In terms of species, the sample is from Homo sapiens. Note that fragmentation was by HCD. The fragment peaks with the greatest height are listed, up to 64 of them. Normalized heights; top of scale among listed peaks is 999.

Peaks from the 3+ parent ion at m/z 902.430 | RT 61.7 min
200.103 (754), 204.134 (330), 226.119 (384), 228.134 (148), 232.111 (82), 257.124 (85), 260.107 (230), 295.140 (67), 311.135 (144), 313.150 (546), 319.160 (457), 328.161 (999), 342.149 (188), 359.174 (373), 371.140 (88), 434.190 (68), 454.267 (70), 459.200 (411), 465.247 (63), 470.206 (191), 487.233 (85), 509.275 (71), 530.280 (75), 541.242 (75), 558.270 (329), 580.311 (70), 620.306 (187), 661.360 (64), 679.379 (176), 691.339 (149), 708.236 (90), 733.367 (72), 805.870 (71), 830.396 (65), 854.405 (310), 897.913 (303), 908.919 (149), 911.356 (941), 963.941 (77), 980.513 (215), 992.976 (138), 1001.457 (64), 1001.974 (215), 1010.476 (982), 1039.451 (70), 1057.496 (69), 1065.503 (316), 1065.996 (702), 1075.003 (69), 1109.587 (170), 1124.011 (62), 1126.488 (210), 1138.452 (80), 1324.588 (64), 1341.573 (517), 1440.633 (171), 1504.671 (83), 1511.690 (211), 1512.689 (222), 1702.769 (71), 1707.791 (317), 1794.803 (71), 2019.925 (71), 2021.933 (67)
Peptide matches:
1) AQQMVQPQSPVAVSQSKPGC(cam)YDN(deam)GK, probability 99%
Elemental formula: C113H181N33O40S2 | Calculated monoisotopic mass: 2704.2585 Da | Bonds covered: 17 of 24 | Observed mass: 2704.268 Da | Order taken from the database: A1-Q2, P7-Q8, S14-Q15, P18-Y21, G24-K25
Fragment matches:
204.134	y2
319.160	y3
434.190	y4
911.356	y8
1039.451	y9
1126.488	y10
1341.573	y12
1440.633	y13
1511.690	y14
805.870	y15++
1707.791	y16
854.405	y16++
1794.803	y17
897.913	y17++
2019.925	y19
1010.476	y19++
200.103	b2
328.161	b3
459.200	b4
558.270	b5
1001.457	y19-H2O++
1001.974	y19-NH3++
1065.503	y20-H2O++
1065.996	y20-NH3++
311.135	b3-NH3
541.242	b5-NH3
226.119	internal QP
228.134	internal VQ
232.111	internal QM-CO
257.124	internal QQ
260.107	internal QM
295.140	internal PQS-H2O
313.150	internal PQS
359.174	internal QMV
454.267	internal PVAVS
487.233	internal QQMV
509.275	internal PQSPV
580.311	internal PQSPVA
1512.689	y14 isotope